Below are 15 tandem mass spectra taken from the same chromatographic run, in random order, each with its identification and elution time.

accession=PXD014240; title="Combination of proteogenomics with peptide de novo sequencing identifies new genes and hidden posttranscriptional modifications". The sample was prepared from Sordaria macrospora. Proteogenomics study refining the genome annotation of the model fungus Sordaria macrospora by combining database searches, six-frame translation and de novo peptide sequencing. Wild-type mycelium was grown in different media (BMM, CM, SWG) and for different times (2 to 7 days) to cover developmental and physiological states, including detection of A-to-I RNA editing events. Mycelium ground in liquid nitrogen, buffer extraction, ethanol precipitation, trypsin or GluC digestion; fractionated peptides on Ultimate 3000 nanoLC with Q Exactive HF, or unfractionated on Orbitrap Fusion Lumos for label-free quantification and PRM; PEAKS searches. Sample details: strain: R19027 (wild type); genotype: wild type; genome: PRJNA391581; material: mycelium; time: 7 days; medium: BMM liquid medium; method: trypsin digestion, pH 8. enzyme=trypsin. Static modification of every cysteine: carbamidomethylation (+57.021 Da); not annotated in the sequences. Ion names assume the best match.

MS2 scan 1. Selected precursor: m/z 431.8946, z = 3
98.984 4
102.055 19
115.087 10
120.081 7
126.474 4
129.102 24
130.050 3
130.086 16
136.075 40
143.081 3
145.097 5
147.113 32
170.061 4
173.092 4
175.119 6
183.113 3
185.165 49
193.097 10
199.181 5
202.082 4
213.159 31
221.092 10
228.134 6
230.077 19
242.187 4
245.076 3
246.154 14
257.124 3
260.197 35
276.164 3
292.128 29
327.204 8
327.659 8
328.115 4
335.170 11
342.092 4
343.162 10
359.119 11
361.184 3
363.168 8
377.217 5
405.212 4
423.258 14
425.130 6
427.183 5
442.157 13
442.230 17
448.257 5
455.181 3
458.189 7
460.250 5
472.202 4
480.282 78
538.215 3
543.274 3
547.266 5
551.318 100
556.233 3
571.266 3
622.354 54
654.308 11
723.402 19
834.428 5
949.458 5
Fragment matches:
y1 +K 147.113
y2 +L 260.197
y3 +Y 423.258
y4 +G 480.282
y5 +A 551.318
y5++ 276.164
y6 +A 622.354
y7 +T 723.402
b2 +VL 213.159
b3 +N 327.204
b4 +D 442.230
b5 +E 571.266
y1-H2O 129.102
y1-NH3 130.086
y2-H2O 242.187
y8-H2O 834.428
y9-H2O 949.458
b6-H2O 654.308
a2 185.165
a5 543.274
int(AA-CO) 115.087
int(AA) 143.081
int(TA-CO) 145.097
int(TA) 173.092
int(GY-CO) 193.097
int(ND-CO) 202.082
int(GY) 221.092
int(LN) 228.134
int(ND) 230.077
int(DE) 245.076
int(AGY) 292.128
int(LND) 343.162
int(NDE) 359.119
int(AAGY) 363.168
int(AGYL) 405.212
int(LNDE) 472.202
E immonium 102.055
Y immonium 136.075
Candidates:
1. VLNDETAAGYLK, very strong, 99%
Eluted at 38.7 min

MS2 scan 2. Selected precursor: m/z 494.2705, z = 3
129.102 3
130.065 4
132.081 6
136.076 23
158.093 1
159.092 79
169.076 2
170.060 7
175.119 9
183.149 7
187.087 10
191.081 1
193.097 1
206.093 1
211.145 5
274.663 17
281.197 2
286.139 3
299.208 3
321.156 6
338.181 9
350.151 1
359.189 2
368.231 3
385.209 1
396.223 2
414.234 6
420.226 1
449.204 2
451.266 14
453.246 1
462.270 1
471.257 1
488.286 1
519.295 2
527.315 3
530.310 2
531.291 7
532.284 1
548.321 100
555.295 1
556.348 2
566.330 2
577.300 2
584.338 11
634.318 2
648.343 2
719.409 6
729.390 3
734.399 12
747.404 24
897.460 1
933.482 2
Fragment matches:
y1 +R 175.119
y2 +Y 338.181
y3 +L 451.266
y4 +P 548.321
y4++ 274.663
y5 +W 734.399
y6 +Y 897.460
b3 +KAV 299.208
b4 +D 414.234
b5 +I 527.315
b6 +G 584.338
b7 +Y 747.404
b8 +W 933.482
y1-NH3 158.093
y2-NH3 321.156
y4-H2O 530.310
y4-NH3 531.291
y5-NH3++ 359.189
b3-H2O 281.197
b4-H2O 396.223
b6-H2O 566.330
b7-H2O 729.390
a6 556.348
a7 719.409
int(PL-CO) 183.149
int(PL) 211.145
int(AVD) 286.139
int(YW) 350.151
int(VDIG) 385.209
int(DIGY) 449.204
Y immonium 136.076
W immonium 159.092
Candidates:
1. KAVDIGYWPLYR, very strong, 99%
Eluted at 58.1 min

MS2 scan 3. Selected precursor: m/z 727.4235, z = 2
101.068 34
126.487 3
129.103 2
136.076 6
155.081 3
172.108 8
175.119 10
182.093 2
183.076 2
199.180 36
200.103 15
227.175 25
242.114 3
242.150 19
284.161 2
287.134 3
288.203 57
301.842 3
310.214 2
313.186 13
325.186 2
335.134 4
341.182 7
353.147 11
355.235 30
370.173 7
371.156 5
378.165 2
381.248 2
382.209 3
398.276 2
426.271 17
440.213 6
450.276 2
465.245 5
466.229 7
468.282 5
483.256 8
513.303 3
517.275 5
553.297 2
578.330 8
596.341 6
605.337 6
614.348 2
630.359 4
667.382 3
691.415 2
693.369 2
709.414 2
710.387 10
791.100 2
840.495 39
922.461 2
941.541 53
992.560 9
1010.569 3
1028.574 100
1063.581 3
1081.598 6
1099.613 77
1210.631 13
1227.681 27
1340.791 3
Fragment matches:
y1 +R 175.119
y2 +L 288.203
y4 +ND 517.275
y5 +L 630.359
y7 +IP 840.495
y8 +T 941.541
y9 +S 1028.574
y10 +A 1099.613
y11 +Q 1227.681
b2 +IL 227.175
b3 +Q 355.235
b4 +A 426.271
b5 +S 513.303
b6 +T 614.348
y6-NH3 710.387
y9-H2O 1010.569
y10-H2O 1081.598
y11-NH3 1210.631
y11-H2O++ 605.337
b6-H2O 596.341
a2 199.180
a4 398.276
int(QA-CO) 172.108
int(QA) 200.103
int(LQ) 242.150
int(QAS) 287.134
int(LQA) 313.186
int(PLN) 325.186
int(PLND) 440.213
int(PLNDL) 553.297
Candidates:
1. ILQASTIPLNDLR, very strong, 99%
Eluted at 60.8 min

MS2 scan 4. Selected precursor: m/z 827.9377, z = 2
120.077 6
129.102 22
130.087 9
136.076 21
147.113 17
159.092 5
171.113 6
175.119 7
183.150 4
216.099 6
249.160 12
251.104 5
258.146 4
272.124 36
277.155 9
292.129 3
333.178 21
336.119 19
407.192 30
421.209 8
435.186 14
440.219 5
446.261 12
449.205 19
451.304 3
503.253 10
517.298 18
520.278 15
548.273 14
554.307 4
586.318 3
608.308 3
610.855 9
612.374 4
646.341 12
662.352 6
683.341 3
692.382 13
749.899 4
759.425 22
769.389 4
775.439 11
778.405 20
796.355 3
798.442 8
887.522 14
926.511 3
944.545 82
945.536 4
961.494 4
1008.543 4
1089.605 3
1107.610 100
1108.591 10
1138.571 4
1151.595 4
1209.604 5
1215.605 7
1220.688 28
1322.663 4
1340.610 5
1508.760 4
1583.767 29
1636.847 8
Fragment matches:
y1 +K 147.113
y3 +GE 333.178
y4 +L 446.261
y5 +A 517.298
y6 +E 646.341
y7 +L 759.425
y8 +K 887.522
y9 +G 944.545
y10 +Y 1107.610
y10++ 554.307
y11 +L 1220.688
y11++ 610.855
y12++ +Y 692.382
y13++ +D 749.899
y14++ +G 778.405
b3 +VGD 272.124
b4 +Y 435.186
b5 +L 548.273
b10 1138.571
b11 +A 1209.604
b14 +LGE 1508.760
y1-NH3 130.087
y2-H2O 258.146
y10-H2O 1089.605
y14-H2O++ 769.389
b8-NH3++ 440.219
a2 129.102
a4 407.192
a5 520.278
int(LG) 171.113
int(YL-CO) 249.160
int(YL) 277.155
int(GDY) 336.119
int(GDYL) 449.205
Y immonium 136.076
Candidates:
1. VGDYLYGKLEALGEK, very strong, 99%
Eluted at 54.4 min

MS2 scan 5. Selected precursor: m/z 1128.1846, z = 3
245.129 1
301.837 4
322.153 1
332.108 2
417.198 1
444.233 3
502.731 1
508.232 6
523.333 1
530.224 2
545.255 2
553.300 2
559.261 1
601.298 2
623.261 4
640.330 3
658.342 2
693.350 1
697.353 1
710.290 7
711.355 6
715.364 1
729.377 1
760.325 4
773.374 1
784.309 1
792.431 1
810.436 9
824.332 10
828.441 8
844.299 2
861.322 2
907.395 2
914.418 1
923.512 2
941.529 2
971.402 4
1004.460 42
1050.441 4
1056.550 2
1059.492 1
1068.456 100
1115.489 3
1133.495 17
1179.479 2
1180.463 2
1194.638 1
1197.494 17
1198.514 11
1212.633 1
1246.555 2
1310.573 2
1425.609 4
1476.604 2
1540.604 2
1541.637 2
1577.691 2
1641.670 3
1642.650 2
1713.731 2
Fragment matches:
y2 +M(+15.99)R 322.153
y3 +W 508.232
y4 +D 623.261
y5 +S 710.290
y6 +N 824.332
y7 +F 971.402
y8 +P 1068.456
y9 +E 1197.494
y10 +I 1310.573
y11 +D 1425.609
y13 +TD 1641.670
b7 658.342
b8 +A 729.377
b9 +V 828.441
b10 +I 941.529
b11 +D 1056.550
b13 +GV 1212.633
y3-CH4SO 444.233
y4-CH4SO 559.261
y8-CH4SO 1004.460
y8-H2O 1050.441
y9-CH4SO 1133.495
y9-H2O 1179.479
y9-NH3 1180.463
y28-NH3++ 1541.637
b6-H2O 553.300
b7-H2O 640.330
b8-H2O 711.355
b9-H2O 810.436
b10-H2O 923.512
b13-H2O 1194.638
int(PF) 245.129
int(TDD) 332.108
Candidates:
1. GLLGTESAVIDGVTNENATDDIEPFNSDWM(+15.99)R, very strong, 99%
Eluted at 90.0 min

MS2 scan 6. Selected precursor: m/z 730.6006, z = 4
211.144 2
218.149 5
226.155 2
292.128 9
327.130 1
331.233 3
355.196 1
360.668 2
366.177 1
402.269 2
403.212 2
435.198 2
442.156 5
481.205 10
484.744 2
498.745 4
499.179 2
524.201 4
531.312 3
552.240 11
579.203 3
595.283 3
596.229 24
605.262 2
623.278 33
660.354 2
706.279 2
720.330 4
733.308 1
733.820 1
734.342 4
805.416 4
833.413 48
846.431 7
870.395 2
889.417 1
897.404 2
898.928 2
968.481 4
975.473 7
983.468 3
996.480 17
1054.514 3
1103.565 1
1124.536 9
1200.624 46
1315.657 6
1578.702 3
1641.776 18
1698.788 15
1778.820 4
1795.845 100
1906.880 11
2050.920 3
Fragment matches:
y2 +AK 218.149
y3 +L 331.233
y4 +A 402.269
y5 +E 531.312
y6 +E 660.354
y7 +W 846.431
y8 +E 975.473
y9 +K 1103.565
y10 +P 1200.624
y11 +D 1315.657
y14 +PND 1641.776
y15 +G 1698.788
y16 +P 1795.845
b4 481.205
b5 +A 552.240
b6 +A 623.278
b7 +P 720.330
b7++ 360.668
b8 +L 833.413
b9 +Y 996.480
b9++ 498.745
b10 +Q 1124.536
y16-NH3 1778.820
y16-H2O++ 889.417
y17-NH3 1906.880
b6-H2O 605.262
a6 595.283
a8 805.416
a9 968.481
int(PL) 211.144
int(PK) 226.155
int(YQ) 292.128
int(PND) 327.130
int(PKE) 355.196
int(PGPN) 366.177
int(PNDD) 442.156
int(PGPNDD) 596.229
Candidates:
1. VDEHAAPLYQPGPNDDPKEWEEALAK, very strong, 99%
Eluted at 59.5 min

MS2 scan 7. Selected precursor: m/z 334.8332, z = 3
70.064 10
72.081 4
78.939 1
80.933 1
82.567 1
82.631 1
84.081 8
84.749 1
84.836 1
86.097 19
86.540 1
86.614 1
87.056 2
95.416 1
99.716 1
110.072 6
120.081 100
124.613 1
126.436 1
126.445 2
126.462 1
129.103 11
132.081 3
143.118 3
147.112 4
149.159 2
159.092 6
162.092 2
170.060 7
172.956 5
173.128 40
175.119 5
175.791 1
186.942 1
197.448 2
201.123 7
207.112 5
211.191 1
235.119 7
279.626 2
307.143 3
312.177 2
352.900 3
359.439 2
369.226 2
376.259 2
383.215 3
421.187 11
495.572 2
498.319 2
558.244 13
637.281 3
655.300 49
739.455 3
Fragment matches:
y1 +K 147.112
y2 +C 307.143
y3 +N 421.187
y4 +H 558.244
y4++ 279.626
y5 +P 655.300
y1-H2O 129.103
a2 207.112
int(SL-CO) 173.128
int(SL) 201.123
int(PH) 235.119
P immonium 70.064
K-NH3 immonium 84.081
L/I immonium 86.097
N immonium 87.056
H immonium 110.072
F immonium 120.081
Candidates:
1. FSLPHNCK, very strong, 99%
Eluted at 13.9 min

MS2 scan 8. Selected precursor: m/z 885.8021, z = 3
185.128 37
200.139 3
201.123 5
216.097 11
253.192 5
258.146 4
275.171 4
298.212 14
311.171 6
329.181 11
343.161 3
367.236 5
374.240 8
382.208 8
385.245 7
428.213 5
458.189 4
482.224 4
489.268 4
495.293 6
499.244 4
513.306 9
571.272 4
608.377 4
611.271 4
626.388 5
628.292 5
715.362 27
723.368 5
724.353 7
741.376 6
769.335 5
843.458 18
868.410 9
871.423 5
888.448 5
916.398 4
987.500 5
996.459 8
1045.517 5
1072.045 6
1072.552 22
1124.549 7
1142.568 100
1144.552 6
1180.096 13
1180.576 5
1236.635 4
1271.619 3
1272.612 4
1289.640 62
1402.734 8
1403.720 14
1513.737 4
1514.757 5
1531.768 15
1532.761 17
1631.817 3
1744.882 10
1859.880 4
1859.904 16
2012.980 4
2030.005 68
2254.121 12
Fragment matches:
y2 +QK 275.171
y3 +V 374.240
y4 +D 489.268
y6 +PE 715.362
y7 +K 843.458
y9 +SD 1045.517
y10 +P 1142.568
y11 +F 1289.640
y12 +I 1402.734
y13 +E 1531.768
y15 +NV 1744.882
y16 +D 1859.904
y18 +GL 2030.005
y19++ +L 1072.045
b2 +AL 185.128
b3 +L 298.212
b4 +S 385.245
b5 +Q 513.306
b6 +L 626.388
y2-NH3 258.146
y10-H2O 1124.549
y11-H2O 1271.619
y11-NH3 1272.612
y18-NH3 2012.980
y20-NH3 2254.121
b4-H2O 367.236
b5-H2O 495.293
b6-H2O 608.377
b12-NH3 1236.635
int(LS) 201.123
int(SQ) 216.097
int(LSQ-H2O) 311.171
int(LSQ) 329.181
int(LDN) 343.161
int(PSDK) 428.213
int(DNVE) 458.189
y13 isotope 1532.761
Candidates:
1. ALLSQLGLDNVEIFPSDKPEDVQK, very strong, 99%
Eluted at 79.3 min

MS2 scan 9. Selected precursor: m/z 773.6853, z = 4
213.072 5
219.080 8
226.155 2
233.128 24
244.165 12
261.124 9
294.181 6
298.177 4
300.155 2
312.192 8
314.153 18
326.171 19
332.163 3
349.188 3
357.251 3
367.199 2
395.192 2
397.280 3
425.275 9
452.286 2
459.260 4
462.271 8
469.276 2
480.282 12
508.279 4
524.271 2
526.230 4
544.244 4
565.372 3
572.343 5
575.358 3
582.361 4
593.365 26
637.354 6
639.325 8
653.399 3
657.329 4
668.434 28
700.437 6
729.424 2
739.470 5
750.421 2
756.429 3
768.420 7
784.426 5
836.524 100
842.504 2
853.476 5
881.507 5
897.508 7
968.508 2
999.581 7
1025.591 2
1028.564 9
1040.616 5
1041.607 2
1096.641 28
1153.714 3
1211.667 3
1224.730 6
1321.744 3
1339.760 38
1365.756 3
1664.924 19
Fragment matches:
y2 +PK 244.165
y3 +I 357.251
y6 +PTI 668.434
y7 +A 739.470
y8 +P 836.524
y9 +Y 999.581
y10 +P 1096.641
y11 +D 1211.667
b2 +MS 219.080
b3 +I 332.163
b5 +PD 544.244
b6 +I 657.329
b9 +PTL 968.508
y2-H2O 226.155
b3-H2O 314.153
b5-H2O 526.230
int(PY-CO) 233.128
int(PY) 261.124
int(IPT-H2O) 294.181
int(SIP) 298.177
int(LAD) 300.155
int(IPT) 312.192
int(IPD) 326.171
int(PAPT) 367.199
int(IPTL) 425.275
int(PTLF) 459.260
int(PAPTI) 480.282
int(PDIPT) 524.271
int(PTLFL) 572.343
int(PAPTII) 593.365
int(PDIPTL) 637.354
int(PTLFLK) 700.437
Candidates:
1. MSIPDIPTLFLKPATALADPYPAPTIIPK, very strong, 99%
Eluted at 107.6 min

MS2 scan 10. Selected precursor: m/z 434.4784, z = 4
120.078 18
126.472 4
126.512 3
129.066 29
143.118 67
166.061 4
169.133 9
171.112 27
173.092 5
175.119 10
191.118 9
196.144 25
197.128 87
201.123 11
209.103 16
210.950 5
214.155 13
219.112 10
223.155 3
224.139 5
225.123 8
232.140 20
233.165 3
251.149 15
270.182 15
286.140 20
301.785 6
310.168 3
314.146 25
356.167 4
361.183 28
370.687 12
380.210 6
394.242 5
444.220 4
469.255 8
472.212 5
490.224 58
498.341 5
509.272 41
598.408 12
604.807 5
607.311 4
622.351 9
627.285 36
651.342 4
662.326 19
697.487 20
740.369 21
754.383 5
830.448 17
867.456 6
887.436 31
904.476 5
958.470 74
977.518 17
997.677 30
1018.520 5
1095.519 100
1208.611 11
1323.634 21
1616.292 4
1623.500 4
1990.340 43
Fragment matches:
y1 +R 175.119
y2 +G 232.140
y3 +E 361.183
y4 +E 490.224
y5 +H 627.285
y5++ 314.146
y6 +L 740.369
y6++ 370.687
y7 +F 887.436
y7++ 444.220
y8 +A 958.470
y9 +H 1095.519
y10 +L 1208.611
y10++ 604.807
y11 +D 1323.634
y11++ 662.326
y4-H2O 472.212
b2-H2O 224.139
b2-NH3 225.123
b4-H2O 394.242
b5-H2O 509.272
b6-H2O 622.351
b7-H2O++ 380.210
b8-H2O 830.448
b9-H2O 977.518
a2 214.155
int(IG-CO) 143.118
int(IG) 171.112
int(AF-CO) 191.118
int(HA) 209.103
int(AF) 219.112
int(LH-CO) 223.155
int(LH) 251.149
int(GLD) 286.140
int(LHAF) 469.255
F immonium 120.078
Candidates:
1. QIGLDLHAFLHEEGR, very strong, 99%
Eluted at 60.8 min

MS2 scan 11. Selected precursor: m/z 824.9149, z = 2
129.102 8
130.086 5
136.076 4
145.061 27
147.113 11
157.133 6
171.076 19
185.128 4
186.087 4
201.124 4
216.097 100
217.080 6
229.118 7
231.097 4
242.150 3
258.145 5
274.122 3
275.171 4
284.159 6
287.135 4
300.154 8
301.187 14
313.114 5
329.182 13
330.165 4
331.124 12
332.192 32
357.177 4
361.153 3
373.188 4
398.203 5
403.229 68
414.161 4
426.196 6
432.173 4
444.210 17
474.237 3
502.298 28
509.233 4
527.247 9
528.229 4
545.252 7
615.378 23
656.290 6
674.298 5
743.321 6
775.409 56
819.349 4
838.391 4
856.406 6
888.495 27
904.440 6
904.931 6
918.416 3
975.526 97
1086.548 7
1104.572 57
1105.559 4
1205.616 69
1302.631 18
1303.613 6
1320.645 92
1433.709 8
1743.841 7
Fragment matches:
y1 +K 147.113
y2 +Q 275.171
y3 +G 332.192
y4 +A 403.229
y5 +V 502.298
y6 +L 615.378
y7 +C 775.409
y8 +L 888.495
y9 +S 975.526
y10 +E 1104.572
y11 +T 1205.616
y12 +D 1320.645
b2 +SG 145.061
b3 +A 216.097
b4 +L 329.182
b5 +D 444.210
b6 +T 545.252
b7 +E 674.298
y1-H2O 129.102
y1-NH3 130.086
y2-NH3 258.145
y12-H2O 1302.631
y12-NH3 1303.613
b5-H2O 426.196
b6-H2O 527.247
b7-H2O 656.290
b8-H2O 743.321
b9-H2O 856.406
a4 301.187
int(AL-CO) 157.133
int(AL) 185.128
int(GQ) 186.087
int(SL) 201.124
int(DT) 217.080
int(LD) 229.118
int(TE) 231.097
int(GAL) 242.150
int(LC) 274.122
int(ALD) 300.154
int(LDT) 330.165
int(GALD) 357.177
int(SLC) 361.153
int(CLV) 373.188
int(SLCL) 474.237
Candidates:
1. SGALDTESLCLVAGQK, very strong, 99%
Eluted at 55.4 min

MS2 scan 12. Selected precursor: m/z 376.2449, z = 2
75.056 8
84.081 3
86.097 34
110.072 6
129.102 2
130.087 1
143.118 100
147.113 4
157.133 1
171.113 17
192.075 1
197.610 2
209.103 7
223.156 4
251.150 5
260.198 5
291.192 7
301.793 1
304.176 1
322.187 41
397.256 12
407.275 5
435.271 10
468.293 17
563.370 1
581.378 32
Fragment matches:
y1 +K 147.113
y2 +I 260.198
y3 +H 397.256
y4 +A 468.293
y5 +L 581.378
y5++ 291.192
b2 +GI 171.113
y1-H2O 129.102
y1-NH3 130.087
a2 143.118
int(AH) 209.103
int(HI-CO) 223.156
int(HI) 251.150
int(LAH) 322.187
int(ILAH) 435.271
K-NH3 immonium 84.081
L/I immonium 86.097
H immonium 110.072
Candidates:
1. GILAHIK, very strong, 99%
Eluted at 14.0 min

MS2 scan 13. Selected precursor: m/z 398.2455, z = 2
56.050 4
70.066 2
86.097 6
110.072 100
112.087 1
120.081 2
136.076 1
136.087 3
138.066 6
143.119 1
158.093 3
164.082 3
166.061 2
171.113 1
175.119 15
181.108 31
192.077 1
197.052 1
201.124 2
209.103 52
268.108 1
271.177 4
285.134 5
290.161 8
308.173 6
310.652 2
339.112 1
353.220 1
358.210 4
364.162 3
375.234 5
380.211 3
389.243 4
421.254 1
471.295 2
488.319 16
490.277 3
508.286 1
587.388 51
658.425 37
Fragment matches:
y1 +R 175.119
y3 +SL 375.234
y4 +L 488.319
y5 +V 587.388
y6 +A 658.425
b2 +HA 209.103
b3 +V 308.173
b4 +L 421.254
b5 +S 508.286
y1-NH3 158.093
y2-NH3 271.177
y3-NH3 358.210
y4-NH3 471.295
b3-H2O 290.161
b5-H2O 490.277
a2 181.108
p-H2O++ 389.243
int(AV-CO) 143.119
int(AV) 171.113
int(LS) 201.124
L/I immonium 86.097
H immonium 110.072
R-NH3 immonium 112.087
Candidates:
1. HAVLSLR, very strong, 99%
Eluted at 13.7 min

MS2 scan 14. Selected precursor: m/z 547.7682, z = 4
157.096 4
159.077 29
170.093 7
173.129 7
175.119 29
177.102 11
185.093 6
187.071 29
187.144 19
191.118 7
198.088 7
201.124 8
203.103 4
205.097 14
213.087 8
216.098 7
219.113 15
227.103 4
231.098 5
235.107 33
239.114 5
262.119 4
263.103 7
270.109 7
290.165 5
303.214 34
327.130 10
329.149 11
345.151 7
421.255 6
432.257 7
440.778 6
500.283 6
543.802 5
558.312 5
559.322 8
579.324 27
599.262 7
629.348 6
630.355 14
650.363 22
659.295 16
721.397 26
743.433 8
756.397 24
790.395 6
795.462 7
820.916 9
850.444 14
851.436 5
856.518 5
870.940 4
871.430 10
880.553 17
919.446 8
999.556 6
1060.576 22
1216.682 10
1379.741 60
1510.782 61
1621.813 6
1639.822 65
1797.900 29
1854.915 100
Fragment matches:
y1 +R 175.119
y2 +K 303.214
y3 +E 432.257
y4 +F 579.324
y4++ 290.165
y5 +A 650.363
y6 +A 721.397
y7 +E 850.444
y9 +PL 1060.576
y10 +R 1216.682
y11 +Y 1379.741
y12 +M 1510.782
y13 +E 1639.822
y14++ +T 870.940
y15 +G 1797.900
y16 +G 1854.915
b2 +AD 187.071
y13-H2O 1621.813
y16-NH3++ 919.446
a2 159.077
int(FG-CO) 177.102
int(AF-CO) 191.118
int(GGT-H2O) 198.088
int(TE-CO) 203.103
int(FG) 205.097
int(TE-H2O) 213.087
int(GGT) 216.098
int(AF) 219.113
int(TE) 231.098
int(DF-CO) 235.107
int(FGG) 262.119
int(DF) 263.103
Candidates:
1. ADFGGTEMYRPLEAAFEKR, very strong, 99%
Eluted at 57.6 min

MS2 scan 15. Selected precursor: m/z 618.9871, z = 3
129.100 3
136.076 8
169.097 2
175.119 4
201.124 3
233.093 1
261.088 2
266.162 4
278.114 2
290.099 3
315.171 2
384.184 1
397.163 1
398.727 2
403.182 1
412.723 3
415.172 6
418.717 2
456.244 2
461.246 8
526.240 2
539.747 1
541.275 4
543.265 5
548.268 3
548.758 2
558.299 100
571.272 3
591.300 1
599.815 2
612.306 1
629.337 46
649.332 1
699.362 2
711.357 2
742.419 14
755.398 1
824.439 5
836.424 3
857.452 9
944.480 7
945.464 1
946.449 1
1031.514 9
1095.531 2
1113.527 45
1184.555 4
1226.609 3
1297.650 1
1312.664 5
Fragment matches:
y1 +R 175.119
y4 +SQA 461.246
y5 +P 558.299
y6 +A 629.337
y6++ 315.171
y7 +I 742.419
y8 +D 857.452
y9 +S 944.480
y10 +S 1031.514
y13 +PAL 1312.664
b2 +YN 278.114
b3 +H 415.172
b4 +K 543.265
b6 +PA 711.357
b7 +L 824.439
b7++ 412.723
b8++ +S 456.244
b10 +SD 1113.527
b11 +I 1226.609
b12 +A 1297.650
b12++ 649.332
y5-NH3 541.275
y6-NH3 612.306
y12-NH3++ 599.815
b2-NH3 261.088
b3-H2O 397.163
b4-NH3 526.240
b10-H2O 1095.531
b10-H2O++ 548.268
b10-NH3++ 548.758
int(PA) 169.097
int(LS) 201.124
int(HK) 266.162
int(SSD) 290.099
int(APSQ) 384.184
int(LSSD) 403.182
int(PALSSD) 571.272
Y immonium 136.076
Candidates:
1. YNHKPALSSDIAPSQAR, very strong, 99%
Eluted at 17.0 min